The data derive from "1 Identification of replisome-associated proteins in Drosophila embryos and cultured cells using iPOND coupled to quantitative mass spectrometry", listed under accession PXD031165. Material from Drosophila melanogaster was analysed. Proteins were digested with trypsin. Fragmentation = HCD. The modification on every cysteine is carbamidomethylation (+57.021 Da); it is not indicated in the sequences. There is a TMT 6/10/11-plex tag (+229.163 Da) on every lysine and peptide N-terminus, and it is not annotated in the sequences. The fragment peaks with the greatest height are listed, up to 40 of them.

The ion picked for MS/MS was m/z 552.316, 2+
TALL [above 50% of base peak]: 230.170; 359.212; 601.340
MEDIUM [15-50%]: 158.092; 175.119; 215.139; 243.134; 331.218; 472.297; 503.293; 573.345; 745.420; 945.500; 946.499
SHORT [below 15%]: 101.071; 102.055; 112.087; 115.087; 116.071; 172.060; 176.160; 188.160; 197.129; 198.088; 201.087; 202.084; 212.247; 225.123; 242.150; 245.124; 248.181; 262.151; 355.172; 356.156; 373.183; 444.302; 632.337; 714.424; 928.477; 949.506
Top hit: ELELQSR [fairly high]
Modifications: only the fixed ones; Calculated mass: 1102.6185 Da; Backbone bonds with an ion: 6 of 6
Assignments:
m/z 101.071: immonium Q
m/z 102.055: immonium E
m/z 112.087: immonium R-NH3
m/z 158.092: y1-NH3
m/z 175.119: y1
m/z 215.139: internal LE-CO
m/z 225.123: internal LE-H2O
m/z 230.170: whole tag
m/z 242.150: internal LQ
m/z 243.134: internal LE
m/z 245.124: y2-NH3
m/z 262.151: y2
m/z 331.218: a1
m/z 359.212: b1
m/z 373.183: y3-NH3
m/z 444.302: a2
m/z 472.297: b2
m/z 503.293: y4
m/z 573.345: a3
m/z 601.340: b3
m/z 632.337: y5
m/z 714.424: b4
m/z 745.420: y6